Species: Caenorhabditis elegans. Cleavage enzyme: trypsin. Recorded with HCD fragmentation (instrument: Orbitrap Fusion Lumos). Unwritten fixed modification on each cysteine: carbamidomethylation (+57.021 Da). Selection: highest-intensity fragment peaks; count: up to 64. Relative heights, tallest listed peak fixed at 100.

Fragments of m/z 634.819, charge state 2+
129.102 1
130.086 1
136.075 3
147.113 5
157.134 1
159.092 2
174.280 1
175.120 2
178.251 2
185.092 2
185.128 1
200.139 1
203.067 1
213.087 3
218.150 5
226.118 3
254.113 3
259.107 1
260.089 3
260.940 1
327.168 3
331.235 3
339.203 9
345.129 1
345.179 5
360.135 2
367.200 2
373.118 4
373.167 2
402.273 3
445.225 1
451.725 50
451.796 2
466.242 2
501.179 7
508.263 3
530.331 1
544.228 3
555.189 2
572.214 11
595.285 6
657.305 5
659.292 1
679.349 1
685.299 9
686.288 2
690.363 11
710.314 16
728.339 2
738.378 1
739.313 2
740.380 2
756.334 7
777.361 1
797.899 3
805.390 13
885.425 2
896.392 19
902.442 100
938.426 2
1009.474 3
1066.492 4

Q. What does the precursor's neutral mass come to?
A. The value is 1267.623 Da, the product of (m/z − 1.00728) and 2.

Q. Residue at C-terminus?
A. Lysine [K].

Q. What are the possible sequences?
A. [Gln->pyro-Glu]-QAALPDCQALAK
Estimated probability: 99%

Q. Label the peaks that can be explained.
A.
* 129.102 = y1-H2O
* 130.086 = y1-NH3
* 147.113 = y1
* 157.134 = internal AL-CO
* 185.092 = internal PD-CO
* 185.128 = internal AL
* 200.139 = y2-H2O
* 213.087 = internal PD
* 218.150 = y2
* 226.118 = a3
* 254.113 = b3
* 331.235 = y3
* 339.203 = a4
* 360.135 = internal CQA
* 367.200 = b4
* 373.118 = internal PDC
* 402.273 = y4
* 451.725 = y8++
* 501.179 = internal PDCQ
* 508.263 = y9++
* 530.331 = y5
* 572.214 = internal PDCQA
* 685.299 = internal PDCQAL
* 690.363 = y6
* 739.313 = b7
* 805.390 = y7
* 902.442 = y8